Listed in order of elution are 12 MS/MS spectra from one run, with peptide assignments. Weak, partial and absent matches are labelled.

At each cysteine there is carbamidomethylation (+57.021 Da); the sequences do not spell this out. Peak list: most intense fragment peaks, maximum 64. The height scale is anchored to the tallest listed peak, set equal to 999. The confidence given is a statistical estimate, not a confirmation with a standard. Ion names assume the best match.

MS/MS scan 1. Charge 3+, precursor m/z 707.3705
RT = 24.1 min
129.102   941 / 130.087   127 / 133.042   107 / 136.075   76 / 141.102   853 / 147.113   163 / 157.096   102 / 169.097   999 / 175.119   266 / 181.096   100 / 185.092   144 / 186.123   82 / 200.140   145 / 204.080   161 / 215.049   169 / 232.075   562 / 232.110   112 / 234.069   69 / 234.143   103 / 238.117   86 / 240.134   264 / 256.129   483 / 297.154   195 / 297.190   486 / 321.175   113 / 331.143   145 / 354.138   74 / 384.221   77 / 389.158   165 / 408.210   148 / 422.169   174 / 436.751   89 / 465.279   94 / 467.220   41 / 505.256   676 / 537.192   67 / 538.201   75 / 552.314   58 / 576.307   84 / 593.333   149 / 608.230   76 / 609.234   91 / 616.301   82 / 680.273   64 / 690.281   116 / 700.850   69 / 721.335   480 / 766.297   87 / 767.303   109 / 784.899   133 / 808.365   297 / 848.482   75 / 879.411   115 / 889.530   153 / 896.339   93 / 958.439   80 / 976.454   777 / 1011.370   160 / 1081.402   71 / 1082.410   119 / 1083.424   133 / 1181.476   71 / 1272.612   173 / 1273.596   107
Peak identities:
mz,ion
169.097,b2
129.102,y1-H2O
141.102,a2
976.454,y10
297.190,int PAK
256.129,b3
721.335,y7
808.365,y8
297.154,int PAQ
1272.612,y13
147.113,y1
408.210,y4
200.140,int AK
185.092,int SP
784.899,y16++
130.087,y1-NH3
879.411,y9
321.175,y3
234.143,y2
157.096,int SP-CO
465.279,int PAKPA
238.117,b3-H2O
958.439,y10-H2O
384.221,int SPAK
848.482,b9
700.850,y14++
552.314,b6
Sequence: (+26)-AASPAKPAKPAQPASPSESSSK, 85%; anything else, 15%
PTMs: an acetaldehyde adduct on the N-terminus; Mass error: -0.6 ppm; Bond coverage: 13 of 21

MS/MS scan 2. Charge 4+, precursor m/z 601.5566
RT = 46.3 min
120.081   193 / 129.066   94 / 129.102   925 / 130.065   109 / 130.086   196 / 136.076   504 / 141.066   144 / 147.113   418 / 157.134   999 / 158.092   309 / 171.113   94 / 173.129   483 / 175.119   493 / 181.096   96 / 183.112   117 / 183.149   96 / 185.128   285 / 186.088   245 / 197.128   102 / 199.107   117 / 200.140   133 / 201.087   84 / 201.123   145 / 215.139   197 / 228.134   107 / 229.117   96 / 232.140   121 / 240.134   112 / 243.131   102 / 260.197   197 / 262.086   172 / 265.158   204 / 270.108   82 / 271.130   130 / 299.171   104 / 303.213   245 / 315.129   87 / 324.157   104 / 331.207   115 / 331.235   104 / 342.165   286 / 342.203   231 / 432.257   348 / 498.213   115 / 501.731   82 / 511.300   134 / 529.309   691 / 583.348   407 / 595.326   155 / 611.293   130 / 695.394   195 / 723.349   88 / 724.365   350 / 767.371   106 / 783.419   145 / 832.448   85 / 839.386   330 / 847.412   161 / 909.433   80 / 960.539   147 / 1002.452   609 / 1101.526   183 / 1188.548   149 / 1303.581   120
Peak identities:
mz,ion
529.309,y5
175.119,y1
724.365,b21+++
432.257,y4
158.092,y1-NH3
265.158,y5++
262.086,b2
511.300,y5-H2O
611.293,b5
232.140,y2
331.207,y3
498.213,b4
723.349,b13++
Sequence: NM(ox)VHIILNNGAHDSVGGQPTVGR selected as M+1, 90%
PTMs: oxidation on M2; Bond coverage: 9 of 22

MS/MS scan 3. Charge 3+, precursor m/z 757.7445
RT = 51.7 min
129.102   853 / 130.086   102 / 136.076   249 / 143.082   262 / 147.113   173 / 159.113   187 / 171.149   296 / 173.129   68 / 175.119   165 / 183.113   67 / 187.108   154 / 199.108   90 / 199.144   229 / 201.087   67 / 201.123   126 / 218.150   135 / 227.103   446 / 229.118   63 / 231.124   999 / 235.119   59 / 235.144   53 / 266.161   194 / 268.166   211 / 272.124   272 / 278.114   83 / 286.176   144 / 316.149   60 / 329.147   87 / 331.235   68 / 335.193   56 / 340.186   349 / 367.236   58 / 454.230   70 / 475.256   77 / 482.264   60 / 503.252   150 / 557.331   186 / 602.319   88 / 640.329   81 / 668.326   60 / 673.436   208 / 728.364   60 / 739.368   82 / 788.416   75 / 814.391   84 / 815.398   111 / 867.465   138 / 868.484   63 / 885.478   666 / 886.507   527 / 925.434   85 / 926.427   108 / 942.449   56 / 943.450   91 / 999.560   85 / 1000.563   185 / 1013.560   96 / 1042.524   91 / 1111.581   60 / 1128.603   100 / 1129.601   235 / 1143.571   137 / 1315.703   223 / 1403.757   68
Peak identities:
mz,ion
129.102,y1-H2O
885.478,y9
340.186,int PEI
136.076,Imm-Y
266.161,b2
557.331,y5
147.113,y1
503.252,int PEIY
867.465,b7
218.150,y2
201.123,y2-NH3
130.086,y1-NH3
1013.560,y10
602.319,int PEIYV
329.147,int PSGS
788.416,y8
1403.757,y13
331.235,y3
Sequence: KHPEIYVYNLKPSGSPELAK selected as M+1, 90%
PTMs: none; Bond coverage: 9 of 19

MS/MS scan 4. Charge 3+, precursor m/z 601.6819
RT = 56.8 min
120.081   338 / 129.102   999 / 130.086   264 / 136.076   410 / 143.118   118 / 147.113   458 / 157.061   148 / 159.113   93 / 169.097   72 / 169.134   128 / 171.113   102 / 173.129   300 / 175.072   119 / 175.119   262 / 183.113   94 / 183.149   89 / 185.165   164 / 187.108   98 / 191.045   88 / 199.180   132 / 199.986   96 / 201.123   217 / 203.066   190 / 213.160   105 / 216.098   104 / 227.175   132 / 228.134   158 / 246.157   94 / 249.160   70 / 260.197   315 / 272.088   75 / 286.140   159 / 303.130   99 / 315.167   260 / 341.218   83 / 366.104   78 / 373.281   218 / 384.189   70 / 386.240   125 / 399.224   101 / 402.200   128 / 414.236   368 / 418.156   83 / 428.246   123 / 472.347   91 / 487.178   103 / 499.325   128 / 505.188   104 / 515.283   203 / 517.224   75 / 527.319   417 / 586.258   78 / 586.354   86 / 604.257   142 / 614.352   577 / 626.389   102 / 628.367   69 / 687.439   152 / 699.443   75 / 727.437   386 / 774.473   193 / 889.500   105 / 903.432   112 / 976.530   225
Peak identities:
mz,ion
129.102,y1-H2O
614.352,b6
147.113,y1
727.437,b7
414.236,int VKGE
260.197,y2
173.129,a2
130.086,y1-NH3
315.167,int KGE
976.530,y10
373.281,y3
201.123,b2
515.283,b5
774.473,y8
286.140,int GEV
228.134,int GAV
687.439,y7
386.240,b4
889.500,y9
216.098,int SGA
399.224,int GEVI
303.130,int SSGA
183.113,b2-H2O
472.347,y4
586.354,a6
341.218,int GAVI
699.443,a7
Sequence: TVKGEVIVSDSSGAVILK selected as M+1, 99%
PTMs: none; Bond coverage: 13 of 17

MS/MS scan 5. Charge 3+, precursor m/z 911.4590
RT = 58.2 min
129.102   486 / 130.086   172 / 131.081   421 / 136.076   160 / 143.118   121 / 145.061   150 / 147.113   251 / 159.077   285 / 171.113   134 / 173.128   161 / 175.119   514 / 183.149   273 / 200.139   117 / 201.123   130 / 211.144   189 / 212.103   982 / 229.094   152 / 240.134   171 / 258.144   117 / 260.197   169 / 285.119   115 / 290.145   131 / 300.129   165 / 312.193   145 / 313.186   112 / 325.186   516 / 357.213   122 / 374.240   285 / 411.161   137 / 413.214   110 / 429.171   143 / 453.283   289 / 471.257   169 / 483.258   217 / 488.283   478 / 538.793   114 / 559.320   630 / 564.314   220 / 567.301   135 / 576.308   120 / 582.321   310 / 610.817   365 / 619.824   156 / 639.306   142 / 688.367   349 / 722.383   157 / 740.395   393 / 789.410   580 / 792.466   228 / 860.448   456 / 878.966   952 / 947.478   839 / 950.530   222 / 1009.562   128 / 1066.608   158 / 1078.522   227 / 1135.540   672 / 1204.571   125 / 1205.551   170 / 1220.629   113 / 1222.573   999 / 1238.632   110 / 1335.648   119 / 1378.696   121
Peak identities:
mz,ion
1222.573,y12
212.103,int PN
947.478,y9
1135.540,y11
559.320,y5
789.410,y7
325.186,int PNL
129.102,y1-H2O
488.283,y4
860.448,y8
131.081,a2
740.395,b7
688.367,y6
582.321,int PNLKE
453.283,int PNLK
374.240,y3
159.077,b2
183.149,int PI-CO
147.113,y1
1078.522,y10
950.530,b9
483.258,b5
211.144,int PI
130.086,y1-NH3
240.134,int KE-H2O
1205.551,y12-NH3
471.257,y4-NH3
260.197,y2
300.129,int ANN
173.128,int SI-CO
722.383,b7-H2O
229.094,int NN
145.061,int GS
312.193,int PIT
429.171,int EANN
201.123,int SI
1204.571,y12-H2O
357.213,y3-NH3
1378.696,b15-H2O
1335.648,y13
258.144,int KE
1238.632,y25++
413.214,int ANNL
Sequence: SAPNLKEPITGGSGSISGMSATEANNLK selected as M+1, 99%
PTMs: none; Bond coverage: 18 of 27

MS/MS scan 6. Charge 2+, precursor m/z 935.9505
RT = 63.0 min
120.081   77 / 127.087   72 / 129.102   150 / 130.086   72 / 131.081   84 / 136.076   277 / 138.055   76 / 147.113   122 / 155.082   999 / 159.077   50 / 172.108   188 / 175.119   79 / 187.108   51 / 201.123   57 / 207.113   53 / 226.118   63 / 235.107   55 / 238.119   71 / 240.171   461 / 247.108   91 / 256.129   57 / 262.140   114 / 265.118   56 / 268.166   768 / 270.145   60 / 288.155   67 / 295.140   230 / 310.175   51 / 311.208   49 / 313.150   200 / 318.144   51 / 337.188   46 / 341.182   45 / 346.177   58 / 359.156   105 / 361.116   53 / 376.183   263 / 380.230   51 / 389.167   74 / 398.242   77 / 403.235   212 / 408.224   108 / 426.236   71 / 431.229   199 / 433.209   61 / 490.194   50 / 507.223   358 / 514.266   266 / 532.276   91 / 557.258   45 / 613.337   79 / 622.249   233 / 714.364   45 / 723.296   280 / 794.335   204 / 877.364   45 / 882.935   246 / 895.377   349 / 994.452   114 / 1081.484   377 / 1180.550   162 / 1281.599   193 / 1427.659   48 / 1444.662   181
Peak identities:
mz,ion
155.082,int PG
268.166,int PGI
1081.484,y10
507.223,y4
895.377,y8
723.296,y6
136.076,Imm-Y
376.183,y3
882.935,y17-H2O++
622.249,y5
295.140,b4-H2O
794.335,y7
313.150,b4
431.229,int PGIY
1281.599,y12
1444.662,y13
1180.550,y11
129.102,y1-H2O
147.113,y1
262.140,y2
994.452,y9
408.224,b5-H2O
359.156,y3-NH3
532.276,int PGIYT
247.108,int YT-H2O
131.081,a2
398.242,a5
389.167,int TATD
130.086,y1-NH3
127.087,int PG-CO
426.236,b5
238.119,b3-H2O
288.155,int TVS
226.118,int APG
270.145,int TVS-H2O
201.123,int TV
256.129,b3
265.118,int YT
361.116,int DMN
187.108,int VS
490.194,y4-NH3
159.077,b2
877.364,y8-H2O
Sequence: SAPGIYTVSVTATDMNDK selected as M+1, 99%
PTMs: none; Bond coverage: 16 of 17

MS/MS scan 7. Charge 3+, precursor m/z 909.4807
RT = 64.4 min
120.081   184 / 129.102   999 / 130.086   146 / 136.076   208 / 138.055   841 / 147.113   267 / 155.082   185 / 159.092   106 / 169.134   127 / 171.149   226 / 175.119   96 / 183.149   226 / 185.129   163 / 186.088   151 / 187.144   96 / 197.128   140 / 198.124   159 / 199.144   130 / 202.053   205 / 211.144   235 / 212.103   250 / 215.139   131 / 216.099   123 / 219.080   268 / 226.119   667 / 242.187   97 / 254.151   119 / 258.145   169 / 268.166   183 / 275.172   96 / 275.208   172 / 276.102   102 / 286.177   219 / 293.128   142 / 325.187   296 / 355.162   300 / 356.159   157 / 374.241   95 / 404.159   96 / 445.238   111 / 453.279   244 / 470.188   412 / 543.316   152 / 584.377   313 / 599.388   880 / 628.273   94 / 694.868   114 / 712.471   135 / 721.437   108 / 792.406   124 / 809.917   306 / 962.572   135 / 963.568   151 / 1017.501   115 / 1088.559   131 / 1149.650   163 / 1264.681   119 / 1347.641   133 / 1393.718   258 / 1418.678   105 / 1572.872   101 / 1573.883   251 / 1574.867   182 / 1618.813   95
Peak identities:
mz,ion
129.102,y1-H2O
584.377,y5
219.080,b2
147.113,y1
1573.883,y14 13C
212.103,b3-CH4SO
155.082,b2-CH4SO
120.081,Imm-F
258.145,y2-NH3
130.086,y1-NH3
721.437,y6
276.102,b3
1572.872,y14
275.172,y2
404.159,b4
374.241,y3
Sequence: AM(ox)GQFNTSAVKPILEVNADHPLVQK selected as M+3, 90%
PTMs: oxidation on M2; Bond coverage: 9 of 24

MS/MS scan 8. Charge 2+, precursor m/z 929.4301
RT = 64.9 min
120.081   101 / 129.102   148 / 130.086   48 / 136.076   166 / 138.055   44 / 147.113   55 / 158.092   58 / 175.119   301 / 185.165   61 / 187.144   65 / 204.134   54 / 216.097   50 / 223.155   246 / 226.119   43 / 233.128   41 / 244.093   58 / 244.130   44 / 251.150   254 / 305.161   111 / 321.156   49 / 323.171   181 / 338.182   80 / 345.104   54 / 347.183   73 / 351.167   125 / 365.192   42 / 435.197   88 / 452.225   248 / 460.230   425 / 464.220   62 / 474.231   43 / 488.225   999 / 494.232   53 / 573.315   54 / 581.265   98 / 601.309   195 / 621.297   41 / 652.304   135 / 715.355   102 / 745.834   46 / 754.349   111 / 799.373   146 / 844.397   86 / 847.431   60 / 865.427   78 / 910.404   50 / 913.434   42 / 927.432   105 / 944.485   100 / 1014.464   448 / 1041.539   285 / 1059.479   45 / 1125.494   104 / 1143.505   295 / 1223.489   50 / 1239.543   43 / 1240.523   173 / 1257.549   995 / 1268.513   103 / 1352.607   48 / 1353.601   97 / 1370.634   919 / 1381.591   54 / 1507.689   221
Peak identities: no assignments
Sequence: unassigned

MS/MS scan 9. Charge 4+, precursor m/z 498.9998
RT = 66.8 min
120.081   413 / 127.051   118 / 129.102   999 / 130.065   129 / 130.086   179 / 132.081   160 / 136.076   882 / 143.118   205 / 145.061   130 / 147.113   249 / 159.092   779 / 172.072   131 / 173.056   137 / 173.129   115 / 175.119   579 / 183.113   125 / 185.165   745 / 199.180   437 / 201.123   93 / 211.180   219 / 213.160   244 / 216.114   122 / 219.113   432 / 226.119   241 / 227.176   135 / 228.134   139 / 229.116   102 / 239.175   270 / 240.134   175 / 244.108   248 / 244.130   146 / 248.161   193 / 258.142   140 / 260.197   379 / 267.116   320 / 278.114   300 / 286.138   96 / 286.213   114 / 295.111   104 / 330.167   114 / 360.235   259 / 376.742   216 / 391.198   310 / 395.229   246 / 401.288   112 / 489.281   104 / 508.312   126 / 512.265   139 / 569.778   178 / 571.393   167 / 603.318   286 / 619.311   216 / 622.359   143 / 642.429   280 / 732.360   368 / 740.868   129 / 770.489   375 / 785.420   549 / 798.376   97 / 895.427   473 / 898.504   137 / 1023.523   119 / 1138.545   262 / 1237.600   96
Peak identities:
mz,ion
136.076,Imm-Y
159.092,Imm-W
175.119,y1
895.427,y7
732.360,y6
603.318,y5
1138.545,y9
360.235,y3
619.311,y10++
569.778,y9++
512.265,y8++
172.072,b2
740.868,y12++
1023.523,y8
489.281,y4
798.376,y13++
286.138,int LN(deam)G
Sequence: NGLLN(deam)GWVDKYENEGKR, 60%; N(deam)GLLNGWVDKYENEGKR, 30%

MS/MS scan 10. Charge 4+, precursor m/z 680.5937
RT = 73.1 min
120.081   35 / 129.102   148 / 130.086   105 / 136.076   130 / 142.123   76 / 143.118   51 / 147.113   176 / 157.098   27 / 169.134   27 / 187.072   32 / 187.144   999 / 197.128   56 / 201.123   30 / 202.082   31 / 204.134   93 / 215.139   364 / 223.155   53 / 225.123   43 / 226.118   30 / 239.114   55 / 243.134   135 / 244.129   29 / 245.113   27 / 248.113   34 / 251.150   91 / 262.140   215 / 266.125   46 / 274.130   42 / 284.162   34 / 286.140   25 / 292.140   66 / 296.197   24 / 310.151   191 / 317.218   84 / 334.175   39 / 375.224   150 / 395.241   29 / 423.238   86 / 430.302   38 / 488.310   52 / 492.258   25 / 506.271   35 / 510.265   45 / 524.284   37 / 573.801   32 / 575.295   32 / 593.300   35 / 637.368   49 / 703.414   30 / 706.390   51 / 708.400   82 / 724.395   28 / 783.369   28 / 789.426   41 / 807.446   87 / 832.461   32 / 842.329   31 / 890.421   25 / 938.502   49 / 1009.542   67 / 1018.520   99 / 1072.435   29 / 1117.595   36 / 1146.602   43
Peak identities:
mz,ion
187.144,a2
215.139,b2
262.140,y2
310.151,int ATH
147.113,y1
375.224,y3
129.102,y1-H2O
136.076,Imm-Y
130.086,y1-NH3
251.150,int HL
423.238,int IATH
708.400,y6
1009.542,y9
292.140,int ATH-H2O
197.128,b2-H2O
239.114,int TH
223.155,int HL-CO
488.310,y4
706.390,b7-H2O
938.502,y8
637.368,b6
1146.602,y10
334.175,int GYI
524.284,b5
506.271,b5-H2O
573.801,y10++
202.082,int SN
201.123,int LS
244.129,y2-H2O
724.395,b7
157.098,int VG
245.113,y2-NH3
890.421,b17++
Sequence: TIATHLSTLSNDSTEHAMVGYILDK selected as M+2, 99%
PTMs: none; Bond coverage: 12 of 24

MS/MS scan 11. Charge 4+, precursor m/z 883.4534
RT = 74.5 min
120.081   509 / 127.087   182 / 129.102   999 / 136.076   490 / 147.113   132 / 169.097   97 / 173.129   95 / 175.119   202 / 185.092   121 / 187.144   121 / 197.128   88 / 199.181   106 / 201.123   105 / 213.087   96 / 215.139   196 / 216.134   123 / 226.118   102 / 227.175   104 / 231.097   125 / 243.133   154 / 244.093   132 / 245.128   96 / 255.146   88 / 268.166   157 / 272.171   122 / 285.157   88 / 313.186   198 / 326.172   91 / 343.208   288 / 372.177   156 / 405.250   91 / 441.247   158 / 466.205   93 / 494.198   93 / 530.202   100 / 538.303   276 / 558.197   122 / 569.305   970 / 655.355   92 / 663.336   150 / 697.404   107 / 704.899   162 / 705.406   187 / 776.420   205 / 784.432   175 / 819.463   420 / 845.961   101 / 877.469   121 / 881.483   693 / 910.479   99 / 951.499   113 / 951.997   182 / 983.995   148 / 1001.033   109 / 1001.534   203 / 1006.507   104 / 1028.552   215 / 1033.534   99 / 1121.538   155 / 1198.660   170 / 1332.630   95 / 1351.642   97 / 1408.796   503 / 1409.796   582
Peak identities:
mz,ion
569.305,y5
881.483,y8
1409.796,y13 13C
120.081,Imm-F
1408.796,y13
136.076,Imm-Y
343.208,y3
1028.552,y9
776.420,b6
175.119,y1
313.186,int PSK
215.139,int LT
705.406,y13++ 13C
784.432,y7
1198.660,y11
704.899,y13++
441.247,y8++
268.166,int PLG
372.177,int LEE
1121.538,b9
243.133,int LE
663.336,b5
244.093,int DQ
231.097,int TE
216.134,int SK
272.171,y2
187.144,int LT-CO
185.092,int PS
877.469,b7
697.404,y6
1006.507,b8
169.097,int AP
245.128,int FP
213.087,int TE-H2O
1332.630,b11-H2O
405.250,b3
255.146,y2-NH3
285.157,y5++
197.128,int LT-H2O
Sequence: KYLEELTEDQTLVM(ox)ESGHPLGLFPSKPEAPR selected as M+3, 98%
PTMs: oxidation on M14; Bond coverage: 16 of 30

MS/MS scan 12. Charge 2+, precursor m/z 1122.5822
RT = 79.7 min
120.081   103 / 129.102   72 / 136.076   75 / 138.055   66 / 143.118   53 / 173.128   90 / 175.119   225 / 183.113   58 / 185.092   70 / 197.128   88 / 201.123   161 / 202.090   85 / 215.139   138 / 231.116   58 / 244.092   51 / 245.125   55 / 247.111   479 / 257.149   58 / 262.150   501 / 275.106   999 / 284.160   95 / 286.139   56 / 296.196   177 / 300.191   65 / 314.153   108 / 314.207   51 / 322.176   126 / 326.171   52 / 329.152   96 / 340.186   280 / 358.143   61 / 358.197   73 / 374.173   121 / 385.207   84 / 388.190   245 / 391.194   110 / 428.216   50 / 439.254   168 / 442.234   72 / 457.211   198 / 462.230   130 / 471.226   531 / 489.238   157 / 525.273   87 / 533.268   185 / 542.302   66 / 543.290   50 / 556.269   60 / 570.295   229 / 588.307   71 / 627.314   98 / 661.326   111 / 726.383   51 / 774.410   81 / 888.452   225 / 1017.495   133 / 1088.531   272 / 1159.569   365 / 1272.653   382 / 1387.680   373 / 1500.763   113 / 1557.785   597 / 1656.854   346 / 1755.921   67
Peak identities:
mz,ion
275.106,b2
1557.785,y15
471.226,b4-H2O
262.150,y2
247.111,a2
1272.653,y12
1387.680,y13
1159.569,y11
1656.854,y16
340.186,int E(me)LT-H2O
1088.531,y10
388.190,b3
570.295,b5-H2O
175.119,y1
888.452,y8
533.268,y5
296.196,int LTV-H2O
201.123,int TV
489.238,b4
215.139,int LT
1017.495,y9
462.230,y4
1500.763,y14
661.326,y6
391.194,y3
173.128,int TV-CO
197.128,int LT-H2O
385.207,int VGID
774.410,y7
358.197,int E(me)LT
588.307,b5
1755.921,y17
300.191,int TVV
257.149,int E(me)L
183.113,int TV-H2O
286.139,int GID
245.125,y2-NH3
314.207,int LTV
244.092,int EN
726.383,b7-H2O
428.216,int AENL
Sequence: ME(me)LTVVGIDIAAENLQAAESR, 90%
PTMs: methylation on E2; Mass error: +1.4 ppm; Bond coverage: 19 of 20

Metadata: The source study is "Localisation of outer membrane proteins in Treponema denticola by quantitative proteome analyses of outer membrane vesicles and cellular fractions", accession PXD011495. Source organism: Treponema denticola ATCC 35405. Label-free proteomics of Treponema denticola outer membrane vesicles and cellular fractions to localise outer membrane proteins and lipoproteins. Whole cell samples are compared with other fractions across replicates. Experimental condition: strain: ATCC 35405. Proteolysis: trypsin. MS/MS acquired on Q Exactive.